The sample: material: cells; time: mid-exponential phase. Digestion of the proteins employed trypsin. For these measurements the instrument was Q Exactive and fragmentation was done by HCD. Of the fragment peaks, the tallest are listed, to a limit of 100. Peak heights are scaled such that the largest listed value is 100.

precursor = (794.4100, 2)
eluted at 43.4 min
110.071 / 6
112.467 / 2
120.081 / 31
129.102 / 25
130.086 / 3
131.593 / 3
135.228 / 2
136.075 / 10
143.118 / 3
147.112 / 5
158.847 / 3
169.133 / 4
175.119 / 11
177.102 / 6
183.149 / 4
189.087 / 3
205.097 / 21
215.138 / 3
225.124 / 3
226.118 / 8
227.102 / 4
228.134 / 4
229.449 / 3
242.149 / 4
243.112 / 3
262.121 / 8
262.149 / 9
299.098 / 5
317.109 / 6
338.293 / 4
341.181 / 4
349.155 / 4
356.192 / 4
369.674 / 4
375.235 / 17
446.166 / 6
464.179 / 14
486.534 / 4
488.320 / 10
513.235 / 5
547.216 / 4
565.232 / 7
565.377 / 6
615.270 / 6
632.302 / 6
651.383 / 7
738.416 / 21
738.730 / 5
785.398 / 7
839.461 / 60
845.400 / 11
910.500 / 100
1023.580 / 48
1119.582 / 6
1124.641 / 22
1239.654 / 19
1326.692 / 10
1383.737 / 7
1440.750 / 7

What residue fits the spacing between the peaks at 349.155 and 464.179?
With a residue mass of 115.027, aspartate (D) matches the gap of 115.024.

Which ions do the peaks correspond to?
175.119 -> y1; 262.149 -> y2; 375.235 -> y3; 488.320 -> y4; 651.383 -> y5; 738.416 -> y6; 839.461 -> y7; 910.500 -> y8; 1023.580 -> y9; 1124.641 -> y10; 1239.654 -> y11; 1326.692 -> y12; 1440.750 -> y14; 205.097 -> b2; 262.121 -> b3; 349.155 -> b4; 464.179 -> b5; 565.232 -> b6; 446.166 -> b5-H2O; 547.216 -> b6-H2O; 177.102 -> a2; 785.398 -> precursor-H2O²⁺; 189.087 -> int. TS; 215.138 -> int. TL; 317.109 -> int. GGSD; 120.081 -> Imm-F; 136.075 -> Imm-Y

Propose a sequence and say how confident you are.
{"FGGSDTLATSYILSR": "99%"}